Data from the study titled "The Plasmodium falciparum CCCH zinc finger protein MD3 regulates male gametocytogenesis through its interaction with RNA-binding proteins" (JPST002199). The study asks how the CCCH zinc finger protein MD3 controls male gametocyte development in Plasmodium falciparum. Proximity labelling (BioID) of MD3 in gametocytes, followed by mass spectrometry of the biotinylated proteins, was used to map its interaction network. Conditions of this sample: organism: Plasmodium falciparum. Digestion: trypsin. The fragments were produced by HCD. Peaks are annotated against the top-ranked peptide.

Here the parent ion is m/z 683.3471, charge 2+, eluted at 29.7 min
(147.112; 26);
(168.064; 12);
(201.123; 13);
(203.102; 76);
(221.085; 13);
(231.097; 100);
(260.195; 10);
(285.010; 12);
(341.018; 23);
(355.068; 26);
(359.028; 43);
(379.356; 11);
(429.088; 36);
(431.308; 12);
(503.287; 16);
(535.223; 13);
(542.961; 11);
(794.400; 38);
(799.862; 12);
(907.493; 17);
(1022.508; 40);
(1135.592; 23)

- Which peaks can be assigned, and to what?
  - b(2), 231.097
- a(2), 203.102
- y(8), 1022.508
- y(6), 794.400
- y(1), 147.112
- y(9), 1135.592
- y(7), 907.493
- y(4), 503.287
- y(2), 260.195

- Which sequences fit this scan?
  TELDIYQNEIK
Posterior probability: 99%

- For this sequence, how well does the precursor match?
  Calculation gives m/z 683.3485, hence an error of -2.0 ppm.

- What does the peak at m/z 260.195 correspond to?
  You are looking at y(2) at m/z 260.195, which corresponds to the last 2 residues (IK), charge 1+.

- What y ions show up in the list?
  y1, y2, y4, y6, y7, y8 and y9.

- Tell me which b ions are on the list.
  b2.